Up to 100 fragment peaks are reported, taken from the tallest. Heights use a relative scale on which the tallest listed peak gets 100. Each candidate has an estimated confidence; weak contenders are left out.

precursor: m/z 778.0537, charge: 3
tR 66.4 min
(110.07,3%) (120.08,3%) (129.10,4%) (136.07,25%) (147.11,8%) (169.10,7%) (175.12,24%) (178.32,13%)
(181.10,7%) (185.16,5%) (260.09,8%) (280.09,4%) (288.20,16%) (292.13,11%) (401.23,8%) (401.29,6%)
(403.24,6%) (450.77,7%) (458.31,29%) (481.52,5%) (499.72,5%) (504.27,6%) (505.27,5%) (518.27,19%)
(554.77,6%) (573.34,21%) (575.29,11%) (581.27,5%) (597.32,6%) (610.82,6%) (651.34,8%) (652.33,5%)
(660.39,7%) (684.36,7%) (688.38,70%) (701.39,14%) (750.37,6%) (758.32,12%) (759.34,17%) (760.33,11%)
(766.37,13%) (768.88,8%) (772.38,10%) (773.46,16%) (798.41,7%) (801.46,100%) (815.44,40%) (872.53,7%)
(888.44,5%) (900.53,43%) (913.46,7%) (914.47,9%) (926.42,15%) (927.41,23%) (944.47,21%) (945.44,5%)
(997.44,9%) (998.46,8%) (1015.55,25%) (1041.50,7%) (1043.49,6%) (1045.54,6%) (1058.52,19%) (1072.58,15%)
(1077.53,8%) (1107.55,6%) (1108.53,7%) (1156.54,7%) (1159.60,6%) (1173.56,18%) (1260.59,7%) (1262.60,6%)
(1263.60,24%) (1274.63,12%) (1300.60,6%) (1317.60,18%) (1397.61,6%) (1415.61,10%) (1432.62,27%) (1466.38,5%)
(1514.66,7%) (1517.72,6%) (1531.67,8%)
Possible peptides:
- RFVDGLIVDGSDNENQDGLIR | 99%
Calculated mass: 2331.1455 Da
Error: -2.7 ppm
Explained intensity: 64%
Order not fixed by the main ion series: R1-V3
Fragment matches: 120.08 = imm(F), 175.12 = y1, 260.09 = DGS internal, 288.20 = y2, 401.23 = b7++, 401.29 = y3, 403.24 = b3, 450.77 = b8++, 458.31 = y4, 518.27 = b4, 573.34 = y5, 575.29 = b5, 684.36 = y6-NH3, 688.38 = b6, 701.39 = y6, 772.38 = parent-NH3+++, 773.46 = a7, 798.41 = y7-NH3, 801.46 = b7, 815.44 = y7, 872.53 = a8, 900.53 = b8, 944.47 = y8, 1015.55 = b9, 1041.50 = y9-NH3, 1058.52 = y9, 1072.58 = b10, 1159.60 = b11, 1173.56 = y10, 1260.59 = y11, 1274.63 = b12, 1317.60 = y12, 1415.61 = y13-NH3, 1432.62 = y13, 1514.66 = y14-NH3, 1517.72 = b14, 1531.67 = y14

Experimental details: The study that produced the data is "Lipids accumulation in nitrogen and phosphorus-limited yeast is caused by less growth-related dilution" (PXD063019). Species in the dataset: Yarrowia lipolytica and Rhodotorula toruloides. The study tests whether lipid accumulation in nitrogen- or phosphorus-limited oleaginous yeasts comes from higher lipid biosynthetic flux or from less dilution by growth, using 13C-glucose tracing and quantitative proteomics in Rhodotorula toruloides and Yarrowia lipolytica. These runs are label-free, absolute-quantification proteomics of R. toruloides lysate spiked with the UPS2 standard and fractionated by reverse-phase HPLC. Recorded for this sample: strain: IFO0880; material: cells; method: label-free data-dependent acquisition, Orbitrap Fusion Lumos. Protein cleavage by trypsin. Fragmentation type: HCD.